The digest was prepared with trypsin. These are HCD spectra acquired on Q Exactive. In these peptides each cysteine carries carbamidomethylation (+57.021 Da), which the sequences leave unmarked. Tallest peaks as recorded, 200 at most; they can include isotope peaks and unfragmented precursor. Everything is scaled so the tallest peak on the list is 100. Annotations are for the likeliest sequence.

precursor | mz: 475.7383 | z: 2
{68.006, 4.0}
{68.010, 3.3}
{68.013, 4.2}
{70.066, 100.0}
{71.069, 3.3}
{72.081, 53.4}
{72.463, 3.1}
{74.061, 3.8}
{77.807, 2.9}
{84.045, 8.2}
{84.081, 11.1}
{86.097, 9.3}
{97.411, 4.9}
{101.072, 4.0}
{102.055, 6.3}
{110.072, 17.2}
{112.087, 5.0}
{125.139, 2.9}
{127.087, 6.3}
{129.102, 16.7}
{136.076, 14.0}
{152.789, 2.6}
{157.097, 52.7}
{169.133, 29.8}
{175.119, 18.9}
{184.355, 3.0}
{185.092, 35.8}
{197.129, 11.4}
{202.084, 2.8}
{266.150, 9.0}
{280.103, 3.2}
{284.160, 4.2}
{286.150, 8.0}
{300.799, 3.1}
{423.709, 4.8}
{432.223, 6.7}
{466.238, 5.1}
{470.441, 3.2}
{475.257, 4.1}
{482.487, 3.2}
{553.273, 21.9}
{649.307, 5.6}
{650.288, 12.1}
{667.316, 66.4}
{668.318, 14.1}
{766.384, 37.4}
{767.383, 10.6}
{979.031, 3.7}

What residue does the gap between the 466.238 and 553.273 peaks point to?
A gap of 87.035 fits serine (S), residue mass 87.032.

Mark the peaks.
175.119,y1 +R
466.238,y3 +YQ
553.273,y4 +S
667.316,y5 +N
766.384,y6 +V
432.223,y7++ +P
185.092,b2 +SP
284.160,b3 +V
286.150,y2-NH3
649.307,y5-H2O
650.288,y5-NH3
423.709,y7-NH3++
266.150,b3-H2O
157.097,a2
169.133,int PV-CO
197.129,int PV
202.084,int NS
70.066,imm P
72.081,imm V
84.045,imm Q-NH3
101.072,imm Q
112.087,imm R-NH3
136.076,imm Y
71.069,imm P isotope
668.318,y5 isotope
767.383,y6 isotope

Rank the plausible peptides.
SPVNSYQR [confident, 99%]

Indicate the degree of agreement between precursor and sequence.
The m/z should be 475.7381 in theory, so the error is +0.3 ppm.

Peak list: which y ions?
y1, y3, y4, y5, y6 and y7.

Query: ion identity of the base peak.
m/z 70.066 represents imm P, namely the immonium ion of proline.